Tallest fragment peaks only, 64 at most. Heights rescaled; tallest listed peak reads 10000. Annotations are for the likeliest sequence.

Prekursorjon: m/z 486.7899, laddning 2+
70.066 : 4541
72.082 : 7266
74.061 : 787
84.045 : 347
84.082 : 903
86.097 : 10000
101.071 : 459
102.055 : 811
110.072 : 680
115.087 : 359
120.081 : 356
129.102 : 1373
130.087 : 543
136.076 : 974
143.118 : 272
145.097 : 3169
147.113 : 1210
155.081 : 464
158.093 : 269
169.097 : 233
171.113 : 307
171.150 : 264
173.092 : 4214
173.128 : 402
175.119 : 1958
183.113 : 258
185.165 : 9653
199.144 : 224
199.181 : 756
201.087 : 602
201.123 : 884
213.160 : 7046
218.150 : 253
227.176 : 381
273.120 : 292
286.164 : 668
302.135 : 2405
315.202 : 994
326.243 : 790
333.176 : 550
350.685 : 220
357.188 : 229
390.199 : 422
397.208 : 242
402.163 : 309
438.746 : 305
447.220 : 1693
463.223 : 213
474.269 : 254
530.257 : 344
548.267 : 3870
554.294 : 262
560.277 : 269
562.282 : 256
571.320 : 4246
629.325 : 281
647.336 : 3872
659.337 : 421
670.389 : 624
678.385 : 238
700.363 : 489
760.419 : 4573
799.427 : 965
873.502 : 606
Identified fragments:
y1: 147.11
y3: 333.18
y4: 390.20
y5: 447.22
y6: 548.27
y7: 647.34
y8: 760.42
y9: 873.50
b2: 213.16
b3: 326.24
y1-H2O: 129.10
y1-NH3: 130.09
y6-H2O: 530.26
y7-H2O: 629.33
a2: 185.17
int VT-CO: 173.13
int VT-H2O: 183.11
int LI-CO: 199.18
int VT: 201.12
int LI: 227.18
int TGGG: 273.12
immonium V: 72.08
immonium T: 74.06
immonium E-H2O: 84.05
immonium K-NH3: 84.08
immonium L/I: 86.10
immonium E: 102.06
Ranking:
#1 VLIVTGGGEK (0.99)
Modified residues: none
Molecular formula: C43H77N11O14
Theoretical neutral mass: 971.5651 Da
Intensity explained: 64%
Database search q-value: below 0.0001
Protein match: 3-hydroxybutyryl-CoA dehydratase (crt, Q1D5U2)
Residues: 49-58
Protein's organism: Myxococcus xanthus

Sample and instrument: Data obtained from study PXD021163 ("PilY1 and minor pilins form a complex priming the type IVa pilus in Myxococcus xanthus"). Sample from Myxococcus xanthus DK 1622. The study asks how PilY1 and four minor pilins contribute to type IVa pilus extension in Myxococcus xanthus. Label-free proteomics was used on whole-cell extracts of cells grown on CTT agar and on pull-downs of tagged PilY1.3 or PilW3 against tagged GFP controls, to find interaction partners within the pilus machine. Sample conditions: strain: DK1622 derivative. Protease used: trypsin. The peptides were measured on Q Exactive.